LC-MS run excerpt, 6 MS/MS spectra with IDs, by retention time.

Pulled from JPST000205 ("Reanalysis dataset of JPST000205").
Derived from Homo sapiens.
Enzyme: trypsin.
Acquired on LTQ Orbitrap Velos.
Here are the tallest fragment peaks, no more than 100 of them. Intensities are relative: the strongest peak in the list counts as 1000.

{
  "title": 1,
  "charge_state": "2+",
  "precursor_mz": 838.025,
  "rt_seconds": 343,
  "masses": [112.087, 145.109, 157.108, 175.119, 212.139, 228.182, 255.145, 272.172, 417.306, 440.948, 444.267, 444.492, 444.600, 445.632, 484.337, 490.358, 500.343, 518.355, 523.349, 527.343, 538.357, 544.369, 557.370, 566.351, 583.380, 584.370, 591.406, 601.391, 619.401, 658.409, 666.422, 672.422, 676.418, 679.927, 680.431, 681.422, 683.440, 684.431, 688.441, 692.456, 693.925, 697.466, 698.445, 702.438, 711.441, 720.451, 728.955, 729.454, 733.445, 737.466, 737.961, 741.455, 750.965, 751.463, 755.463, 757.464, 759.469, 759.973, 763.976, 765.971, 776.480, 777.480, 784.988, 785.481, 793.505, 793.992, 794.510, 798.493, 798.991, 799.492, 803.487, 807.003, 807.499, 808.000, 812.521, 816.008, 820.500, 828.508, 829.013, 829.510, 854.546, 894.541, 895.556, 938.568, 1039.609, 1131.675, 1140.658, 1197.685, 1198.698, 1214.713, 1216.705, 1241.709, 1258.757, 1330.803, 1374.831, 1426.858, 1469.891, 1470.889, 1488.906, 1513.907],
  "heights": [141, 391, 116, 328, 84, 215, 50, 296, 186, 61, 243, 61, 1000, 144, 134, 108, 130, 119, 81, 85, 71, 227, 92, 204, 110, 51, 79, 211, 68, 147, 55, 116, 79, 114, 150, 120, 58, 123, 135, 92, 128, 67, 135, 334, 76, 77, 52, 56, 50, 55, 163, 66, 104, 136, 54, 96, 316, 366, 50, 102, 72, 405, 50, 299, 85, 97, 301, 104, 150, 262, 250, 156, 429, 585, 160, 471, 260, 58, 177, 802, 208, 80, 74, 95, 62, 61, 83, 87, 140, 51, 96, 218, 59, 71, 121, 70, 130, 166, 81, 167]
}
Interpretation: [iTRAQ4plex]-K[iTRAQ4plex]TTTTPGRK[iTRAQ4plex]PR
How sure: 0.99
Ion assignments:
m/z 112.087: immonium R-NH3
m/z 145.109: intact tag
m/z 157.108: y1-H2O+
m/z 175.119: y1+
m/z 255.145: y2-NH3+
m/z 272.172: y2+
m/z 417.306: b1+
m/z 490.358: a2+
m/z 500.343: b2-H2O+
m/z 518.355: b2+
m/z 527.343: y3-NH3+
m/z 544.369: y3+
m/z 583.380: internal PGRK[iTRAQ4plex]
m/z 591.406: a3+
m/z 601.391: b3-H2O+
m/z 619.401: b3+
m/z 680.431: internal PGRK[iTRAQ4plex]P
m/z 683.440: y4-NH3+
m/z 692.456: a4+
m/z 693.925: b9-NH3++
m/z 702.438: b9++
m/z 720.451: b4+
m/z 750.965: b10++
m/z 751.463: b10++ M+1
m/z 803.487: b5-H2O+
m/z 829.013: precursor-H2O++
m/z 829.510: precursor-NH3++
m/z 854.546: y6+
m/z 938.568: y7-NH3+
m/z 1039.609: y8-NH3+
m/z 1131.675: b8+
m/z 1140.658: y9-NH3+
m/z 1241.709: y10-NH3+

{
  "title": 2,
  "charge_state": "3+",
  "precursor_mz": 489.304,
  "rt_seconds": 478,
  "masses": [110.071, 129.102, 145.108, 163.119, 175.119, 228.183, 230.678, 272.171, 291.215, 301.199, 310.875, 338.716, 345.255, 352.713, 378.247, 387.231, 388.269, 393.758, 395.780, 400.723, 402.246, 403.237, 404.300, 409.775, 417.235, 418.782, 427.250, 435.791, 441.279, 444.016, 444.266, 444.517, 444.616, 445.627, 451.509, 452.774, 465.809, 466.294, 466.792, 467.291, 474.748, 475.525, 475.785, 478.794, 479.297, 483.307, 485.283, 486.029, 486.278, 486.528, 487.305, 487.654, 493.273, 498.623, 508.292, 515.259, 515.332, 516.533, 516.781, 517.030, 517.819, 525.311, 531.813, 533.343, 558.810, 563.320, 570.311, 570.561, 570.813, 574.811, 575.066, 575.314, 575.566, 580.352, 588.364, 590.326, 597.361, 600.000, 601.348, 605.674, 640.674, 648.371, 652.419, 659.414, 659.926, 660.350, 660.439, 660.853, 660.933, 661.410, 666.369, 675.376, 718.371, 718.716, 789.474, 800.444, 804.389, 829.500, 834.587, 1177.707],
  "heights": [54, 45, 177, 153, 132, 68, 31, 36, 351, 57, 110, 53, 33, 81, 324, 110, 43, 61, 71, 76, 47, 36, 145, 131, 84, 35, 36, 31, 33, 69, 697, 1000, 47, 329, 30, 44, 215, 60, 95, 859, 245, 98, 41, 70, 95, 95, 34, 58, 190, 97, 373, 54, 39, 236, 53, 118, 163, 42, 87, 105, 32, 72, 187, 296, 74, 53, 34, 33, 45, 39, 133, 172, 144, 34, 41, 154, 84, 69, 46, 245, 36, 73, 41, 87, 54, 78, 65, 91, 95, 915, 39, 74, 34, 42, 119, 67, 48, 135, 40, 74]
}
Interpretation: [iTRAQ4plex]-K[iTRAQ4plex]K[iTRAQ4plex]EDEIK[iTRAQ4plex]
How sure: 0.90
Ion assignments:
m/z 291.215: y1+
m/z 345.255: b2++
m/z 404.300: y2+
m/z 409.775: b3++
m/z 467.291: b4++
m/z 483.307: precursor-H2O+++
m/z 515.332: y3-H2O+
m/z 525.311: y6++
m/z 531.813: b5++
m/z 533.343: y3+
m/z 648.371: y4+

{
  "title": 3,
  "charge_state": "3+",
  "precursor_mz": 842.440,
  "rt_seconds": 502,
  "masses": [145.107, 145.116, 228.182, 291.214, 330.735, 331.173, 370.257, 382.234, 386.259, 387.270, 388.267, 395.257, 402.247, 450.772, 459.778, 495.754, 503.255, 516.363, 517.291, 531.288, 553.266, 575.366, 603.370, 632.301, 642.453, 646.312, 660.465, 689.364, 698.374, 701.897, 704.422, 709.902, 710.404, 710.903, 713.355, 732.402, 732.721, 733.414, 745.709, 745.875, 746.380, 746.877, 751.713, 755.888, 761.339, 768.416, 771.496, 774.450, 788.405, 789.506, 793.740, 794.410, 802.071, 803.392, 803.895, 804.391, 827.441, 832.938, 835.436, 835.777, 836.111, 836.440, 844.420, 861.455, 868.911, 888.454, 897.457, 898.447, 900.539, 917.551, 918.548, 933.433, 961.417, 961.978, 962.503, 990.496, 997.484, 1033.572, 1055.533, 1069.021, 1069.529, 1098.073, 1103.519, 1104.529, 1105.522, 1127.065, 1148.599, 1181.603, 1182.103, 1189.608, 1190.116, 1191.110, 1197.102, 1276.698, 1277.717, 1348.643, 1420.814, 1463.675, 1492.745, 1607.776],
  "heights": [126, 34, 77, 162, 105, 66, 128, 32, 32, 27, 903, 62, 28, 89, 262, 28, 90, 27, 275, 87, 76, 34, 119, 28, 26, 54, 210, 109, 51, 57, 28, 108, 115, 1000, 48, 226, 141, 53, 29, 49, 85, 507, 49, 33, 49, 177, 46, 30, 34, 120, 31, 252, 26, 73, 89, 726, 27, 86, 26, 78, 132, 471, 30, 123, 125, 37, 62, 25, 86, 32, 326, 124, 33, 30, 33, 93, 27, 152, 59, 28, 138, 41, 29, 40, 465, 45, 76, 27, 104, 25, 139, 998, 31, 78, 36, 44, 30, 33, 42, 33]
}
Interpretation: [iTRAQ4plex]-GEK[iTRAQ4plex]EEEDK[iTRAQ4plex]DDEEK[iTRAQ4plex]PK[iTRAQ4plex]
How sure: 0.99
Ion assignments:
m/z 291.214: y1+
m/z 330.735: y3++
m/z 331.173: b2+
m/z 370.257: y2-H2O+
m/z 388.267: y2+
m/z 395.257: y4++
m/z 402.247: internal EK[iTRAQ4plex]
m/z 450.772: y5-H2O++
m/z 459.778: y5++
m/z 495.754: b6++
m/z 503.255: internal DK[iTRAQ4plex]D
m/z 517.291: y6++
m/z 531.288: internal EK[iTRAQ4plex]E
m/z 553.266: b7++
m/z 603.370: b3+
m/z 632.301: internal EDK[iTRAQ4plex]D
m/z 642.453: y3-H2O+
m/z 646.312: internal EEDK[iTRAQ4plex]
m/z 660.465: y3+
m/z 689.364: b8++
m/z 701.897: y8-H2O++
m/z 710.903: y8++
m/z 746.877: b9++
m/z 768.416: y9++
m/z 771.496: y4-H2O+
m/z 789.506: y4+
m/z 804.391: b10++
m/z 832.938: y10++
m/z 836.440: precursor-H2O+++
m/z 844.420: b5-NH3+
m/z 861.455: b5+
m/z 868.911: b11++
m/z 888.454: y11-H2O++
m/z 897.457: y11++
m/z 900.539: y5-H2O+
m/z 918.548: y5+
m/z 933.433: b12++
m/z 961.978: y12++
m/z 962.503: a6+
m/z 990.496: b6+
m/z 1033.572: y6+
m/z 1069.529: b13++
m/z 1098.073: y13++
m/z 1105.522: b7+
m/z 1148.599: y7+
m/z 1492.745: b9+
m/z 1607.776: b10+

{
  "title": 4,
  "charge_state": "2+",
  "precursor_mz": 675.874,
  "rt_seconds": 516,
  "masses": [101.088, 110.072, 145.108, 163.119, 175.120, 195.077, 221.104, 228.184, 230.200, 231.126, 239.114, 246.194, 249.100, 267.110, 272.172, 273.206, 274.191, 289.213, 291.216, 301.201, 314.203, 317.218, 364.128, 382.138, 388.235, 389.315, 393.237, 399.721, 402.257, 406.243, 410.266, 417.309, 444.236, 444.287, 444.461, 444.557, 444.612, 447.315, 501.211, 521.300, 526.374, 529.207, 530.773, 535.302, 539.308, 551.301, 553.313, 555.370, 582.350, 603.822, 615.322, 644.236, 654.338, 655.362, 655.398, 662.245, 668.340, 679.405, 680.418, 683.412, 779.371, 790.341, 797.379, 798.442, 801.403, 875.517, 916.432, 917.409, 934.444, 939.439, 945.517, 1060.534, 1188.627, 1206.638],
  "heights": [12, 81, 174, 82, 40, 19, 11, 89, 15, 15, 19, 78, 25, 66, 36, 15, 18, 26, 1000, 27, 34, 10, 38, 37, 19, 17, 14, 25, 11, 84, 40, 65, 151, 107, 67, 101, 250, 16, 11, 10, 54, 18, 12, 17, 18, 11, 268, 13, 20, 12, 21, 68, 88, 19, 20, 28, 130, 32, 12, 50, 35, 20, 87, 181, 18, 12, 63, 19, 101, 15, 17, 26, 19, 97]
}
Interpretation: [iTRAQ4plex]-K[iTRAQ4plex]HEDFDK[iTRAQ4plex]
How sure: 0.99
Ion assignments:
m/z 110.072: immonium H
m/z 145.108: intact tag
m/z 239.114: internal HE-CO
m/z 249.100: internal HE-H2O
m/z 267.110: internal HE
m/z 273.206: y1-H2O+
m/z 274.191: y1-NH3+
m/z 291.216: y1+
m/z 364.128: internal HED-H2O
m/z 382.138: internal HED
m/z 388.235: y2-H2O+
m/z 389.315: a1+
m/z 399.721: b4++
m/z 406.243: y2+
m/z 417.309: b1+
m/z 526.374: a2+
m/z 529.207: internal HEDF
m/z 530.773: b6++
m/z 535.302: y3-H2O+
m/z 553.313: y3+
m/z 668.340: y4+
m/z 683.412: b3+
m/z 779.371: y5-H2O+
m/z 797.379: y5+
m/z 798.442: b4+
m/z 916.432: y6-H2O+
m/z 917.409: y6-NH3+
m/z 934.444: y6+
m/z 945.517: b5+
m/z 1060.534: b6+

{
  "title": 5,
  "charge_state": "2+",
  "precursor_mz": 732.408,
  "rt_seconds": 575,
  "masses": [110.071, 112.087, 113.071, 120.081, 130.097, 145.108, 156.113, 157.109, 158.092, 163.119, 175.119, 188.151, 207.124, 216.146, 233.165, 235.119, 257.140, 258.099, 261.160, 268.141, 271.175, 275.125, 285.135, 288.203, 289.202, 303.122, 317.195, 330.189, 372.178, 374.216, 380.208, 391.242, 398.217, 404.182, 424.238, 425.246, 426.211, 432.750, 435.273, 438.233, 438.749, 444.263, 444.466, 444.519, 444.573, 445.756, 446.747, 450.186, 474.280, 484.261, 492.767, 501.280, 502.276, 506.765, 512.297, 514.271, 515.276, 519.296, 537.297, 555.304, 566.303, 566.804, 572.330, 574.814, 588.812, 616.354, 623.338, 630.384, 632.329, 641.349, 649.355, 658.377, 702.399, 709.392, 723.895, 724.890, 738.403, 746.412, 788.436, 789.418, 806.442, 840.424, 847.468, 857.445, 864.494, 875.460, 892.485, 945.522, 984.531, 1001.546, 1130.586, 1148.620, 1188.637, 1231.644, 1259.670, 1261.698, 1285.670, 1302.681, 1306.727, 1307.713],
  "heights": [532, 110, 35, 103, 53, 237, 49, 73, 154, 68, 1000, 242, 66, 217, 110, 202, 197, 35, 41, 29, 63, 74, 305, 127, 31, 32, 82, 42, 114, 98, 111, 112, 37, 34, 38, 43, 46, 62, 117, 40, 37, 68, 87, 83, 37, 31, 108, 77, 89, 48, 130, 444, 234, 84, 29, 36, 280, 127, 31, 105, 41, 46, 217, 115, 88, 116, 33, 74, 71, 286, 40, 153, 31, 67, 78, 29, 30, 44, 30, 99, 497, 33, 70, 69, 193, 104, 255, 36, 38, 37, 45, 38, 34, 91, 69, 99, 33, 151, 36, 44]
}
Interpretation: [iTRAQ4plex]-ATGQRPHHFLR
How sure: 0.99
Ion assignments:
m/z 110.071: immonium H
m/z 112.087: immonium R-NH3
m/z 120.081: immonium F
m/z 157.109: y1-H2O+
m/z 158.092: y1-NH3+
m/z 175.119: y1+
m/z 188.151: a1+
m/z 207.124: internal PH-CO
m/z 216.146: b1+
m/z 233.165: internal FL-CO
m/z 235.119: internal PH
m/z 257.140: internal HF-CO
m/z 261.160: internal FL
m/z 271.175: y2-NH3+
m/z 275.125: internal HH
m/z 285.135: internal HF
m/z 288.203: y2+
m/z 289.202: a2+
m/z 317.195: b2+
m/z 372.178: internal PHH
m/z 374.216: b3+
m/z 398.217: internal HFL
m/z 435.273: y3+
m/z 438.233: b7-NH3++
m/z 446.747: b7++
m/z 474.280: a4+
m/z 484.261: b4-H2O+
m/z 502.276: b4+
m/z 506.765: b8-NH3++
m/z 515.276: b8++
m/z 537.297: y8-NH3++
m/z 555.304: y4-NH3+
m/z 572.330: y4+
m/z 588.812: b9++
m/z 630.384: a5+
m/z 632.329: internal PHHFL
m/z 641.349: b5-NH3+
m/z 658.377: b5+
m/z 709.392: y5+
m/z 723.895: precursor-NH3++
m/z 738.403: b6-NH3+
m/z 789.418: y6-NH3+
m/z 806.442: y6+
m/z 864.494: a7+
m/z 875.460: b7-NH3+
m/z 892.485: b7+
m/z 945.522: y7-NH3+
m/z 1231.644: y10-NH3+

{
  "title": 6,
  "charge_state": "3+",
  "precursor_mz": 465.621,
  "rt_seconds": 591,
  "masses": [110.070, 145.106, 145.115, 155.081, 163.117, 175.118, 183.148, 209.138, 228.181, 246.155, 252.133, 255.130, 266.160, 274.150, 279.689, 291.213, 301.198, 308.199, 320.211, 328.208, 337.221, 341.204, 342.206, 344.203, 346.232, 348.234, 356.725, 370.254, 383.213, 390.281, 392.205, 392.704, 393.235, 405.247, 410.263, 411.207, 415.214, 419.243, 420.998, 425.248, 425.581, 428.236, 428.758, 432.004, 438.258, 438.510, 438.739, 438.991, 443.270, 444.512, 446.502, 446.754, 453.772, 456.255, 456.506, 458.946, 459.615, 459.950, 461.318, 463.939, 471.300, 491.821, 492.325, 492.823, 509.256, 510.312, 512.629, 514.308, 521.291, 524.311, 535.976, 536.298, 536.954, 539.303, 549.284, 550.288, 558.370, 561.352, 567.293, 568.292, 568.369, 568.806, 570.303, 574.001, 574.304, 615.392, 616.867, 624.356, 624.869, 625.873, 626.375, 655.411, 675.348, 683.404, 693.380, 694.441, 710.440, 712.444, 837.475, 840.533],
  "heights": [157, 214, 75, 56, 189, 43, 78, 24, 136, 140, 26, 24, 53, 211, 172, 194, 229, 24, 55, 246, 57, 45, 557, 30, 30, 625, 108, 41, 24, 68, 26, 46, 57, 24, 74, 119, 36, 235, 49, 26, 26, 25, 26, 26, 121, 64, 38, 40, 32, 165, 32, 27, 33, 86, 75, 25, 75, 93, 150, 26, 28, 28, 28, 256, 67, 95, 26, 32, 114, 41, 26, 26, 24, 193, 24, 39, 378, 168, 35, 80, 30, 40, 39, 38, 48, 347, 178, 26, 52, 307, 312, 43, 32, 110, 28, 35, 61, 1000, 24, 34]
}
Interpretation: [iTRAQ4plex]-EHK[iTRAQ4plex]PGPIGK[iTRAQ4plex]
How sure: 0.99
Ion assignments:
m/z 110.070: immonium H
m/z 155.081: internal PG
m/z 246.155: a1+
m/z 252.133: internal PGP
m/z 274.150: b1+
m/z 279.689: y4++
m/z 291.213: y1+
m/z 308.199: y5++
m/z 342.206: b3++
m/z 348.234: y2+
m/z 356.725: y6++
m/z 370.254: internal K[iTRAQ4plex]P
m/z 383.213: a2+
m/z 410.263: internal HK[iTRAQ4plex]
m/z 411.207: b2+
m/z 419.243: b5++
m/z 459.615: precursor-H2O+++
m/z 459.950: precursor-H2O+++ M+1
m/z 461.318: y3+
m/z 492.823: y7++
m/z 524.311: b7++
m/z 558.370: y4+
m/z 561.352: y8++
m/z 615.392: y5+
m/z 655.411: a3+
m/z 683.404: b3+
m/z 712.444: y6+
m/z 837.475: b5+